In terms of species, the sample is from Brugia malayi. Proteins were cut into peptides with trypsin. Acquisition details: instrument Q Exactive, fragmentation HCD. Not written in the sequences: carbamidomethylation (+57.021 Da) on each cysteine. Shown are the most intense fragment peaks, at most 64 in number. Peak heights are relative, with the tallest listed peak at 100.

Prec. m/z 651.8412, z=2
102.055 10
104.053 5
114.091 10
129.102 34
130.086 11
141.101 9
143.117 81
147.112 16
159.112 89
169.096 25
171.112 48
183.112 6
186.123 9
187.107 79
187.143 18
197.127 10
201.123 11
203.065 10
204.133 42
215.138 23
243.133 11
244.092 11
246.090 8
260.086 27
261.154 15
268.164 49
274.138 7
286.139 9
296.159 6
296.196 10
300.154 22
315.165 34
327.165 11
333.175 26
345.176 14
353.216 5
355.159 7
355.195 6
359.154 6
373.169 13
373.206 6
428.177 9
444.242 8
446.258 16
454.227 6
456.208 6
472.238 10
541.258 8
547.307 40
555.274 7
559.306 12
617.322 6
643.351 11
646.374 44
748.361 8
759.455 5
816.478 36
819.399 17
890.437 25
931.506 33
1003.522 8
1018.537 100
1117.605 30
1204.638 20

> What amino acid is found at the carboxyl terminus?
Lysine, written K.

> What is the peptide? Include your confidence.
* GIEIAAMNEINK, probability 99%

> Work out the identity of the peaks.
147.11 y1, 261.15 y2, 617.32 y5, 748.36 y6, 819.40 y7, 890.44 y8, 1003.52 y9, 171.11 b2, 300.15 b3, 129.10 y1-H2O, 130.09 y1-NH3, 143.12 a2, 102.06 imm. E, 104.05 imm. M

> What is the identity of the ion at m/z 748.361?
m/z 748.361 is assigned as y6, that is, the last 6 residues (MNEINK), charge 1+.

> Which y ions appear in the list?
y1, y2, y5, y6, y7, y8 and y9.